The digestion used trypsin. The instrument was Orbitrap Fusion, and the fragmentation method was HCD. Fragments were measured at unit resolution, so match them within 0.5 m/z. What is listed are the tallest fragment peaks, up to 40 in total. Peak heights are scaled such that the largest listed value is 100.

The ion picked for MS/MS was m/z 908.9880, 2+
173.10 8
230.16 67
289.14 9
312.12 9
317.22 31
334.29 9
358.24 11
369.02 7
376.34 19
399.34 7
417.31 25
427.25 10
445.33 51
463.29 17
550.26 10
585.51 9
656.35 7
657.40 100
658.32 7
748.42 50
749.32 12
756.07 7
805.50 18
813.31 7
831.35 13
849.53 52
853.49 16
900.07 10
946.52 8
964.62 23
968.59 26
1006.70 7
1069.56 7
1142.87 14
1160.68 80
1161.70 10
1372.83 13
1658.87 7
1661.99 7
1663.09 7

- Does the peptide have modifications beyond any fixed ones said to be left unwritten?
  Yes, as follows: a TMT 6/10/11-plex tag on the N-terminus and a TMT 6/10/11-plex tag on K13.

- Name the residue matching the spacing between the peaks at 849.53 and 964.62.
  Between the peaks lies a gap of 115.09, matching aspartate (D), for which the residue mass is 115.03.

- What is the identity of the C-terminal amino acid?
  Residue: lysine (K).

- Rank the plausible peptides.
  (tmt)-SQPDPVDTPTSSK(tmt)
Confidence: 0.99
Other contenders: n/a

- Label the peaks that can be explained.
  - 376.34: y1
- 463.29: y2
- 550.26: y3
- 748.42: y5
- 849.53: y6
- 964.62: y7
- 1160.68: y9
- 1372.83: y11
- 317.22: b1
- 445.33: b2
- 657.40: b4
- 853.49: b6
- 968.59: b7
- 1069.56: b8
- 358.24: y1-H2O
- 946.52: y7-H2O
- 427.25: b2-H2O
- 289.14: a1
- 417.31: a2
- 900.07: precursor-H2O²⁺
- 658.32: b4 13C
- 749.32: y5 13C
- 1161.70: y9 13C

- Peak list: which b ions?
  b1, b2, b4, b6, b7 and b8.